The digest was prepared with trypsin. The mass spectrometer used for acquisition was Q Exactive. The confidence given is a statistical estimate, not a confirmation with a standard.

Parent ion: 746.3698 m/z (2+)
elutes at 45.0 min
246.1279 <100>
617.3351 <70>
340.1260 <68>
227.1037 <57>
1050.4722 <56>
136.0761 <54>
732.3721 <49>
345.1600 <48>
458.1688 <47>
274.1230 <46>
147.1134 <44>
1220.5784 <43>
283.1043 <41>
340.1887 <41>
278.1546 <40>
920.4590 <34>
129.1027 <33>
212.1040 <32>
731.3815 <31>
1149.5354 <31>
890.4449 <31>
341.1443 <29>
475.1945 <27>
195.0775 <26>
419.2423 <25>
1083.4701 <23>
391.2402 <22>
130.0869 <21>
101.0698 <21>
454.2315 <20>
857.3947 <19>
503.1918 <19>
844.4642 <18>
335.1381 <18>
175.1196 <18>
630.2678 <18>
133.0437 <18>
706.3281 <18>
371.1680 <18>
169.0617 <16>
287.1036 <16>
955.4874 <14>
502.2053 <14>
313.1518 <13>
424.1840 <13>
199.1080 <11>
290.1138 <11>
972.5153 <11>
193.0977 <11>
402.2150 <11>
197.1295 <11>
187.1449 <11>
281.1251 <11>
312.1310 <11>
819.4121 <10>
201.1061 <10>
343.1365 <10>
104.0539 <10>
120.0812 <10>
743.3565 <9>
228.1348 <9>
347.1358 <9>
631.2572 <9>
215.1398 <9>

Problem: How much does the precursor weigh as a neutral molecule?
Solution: With 1.00728 as the proton mass, (m/z − 1.00728) × 2 = 1490.725 Da.

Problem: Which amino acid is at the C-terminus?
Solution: K, that is, lysine.

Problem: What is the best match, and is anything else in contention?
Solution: QGNGYQINPEIMK
Confidence: almost certain, 99%
Lower-ranked matches: none

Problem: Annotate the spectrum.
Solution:
617.3351 → y5
340.1260 → b4-NH3
136.0761 → Imm-Y
147.1134 → y1
283.1043 → b3-NH3
340.1887 → int. PEI
278.1546 → y2
129.1027 → y1-H2O
731.3815 → y6
341.1443 → int. NPE
391.2402 → y3
130.0869 → y1-NH3
101.0698 → a1
454.2315 → int. INPE
857.3947 → b8-H2O
503.1918 → b5-NH3
844.4642 → y7
335.1381 → int. NGY
630.2678 → b6-H2O
169.0617 → b2-NH3
955.4874 → y8-NH3
502.2053 → b5-H2O
972.5153 → y8
104.0539 → Imm-M
743.3565 → b7-H2O

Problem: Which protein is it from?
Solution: protein-glutamate O-methyltransferase (HMPREF9195_01479, A0AA87NST8, Treponema medium), residues 177 to 189.

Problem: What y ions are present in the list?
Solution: y1, y2, y3, y5, y6, y7 and y8.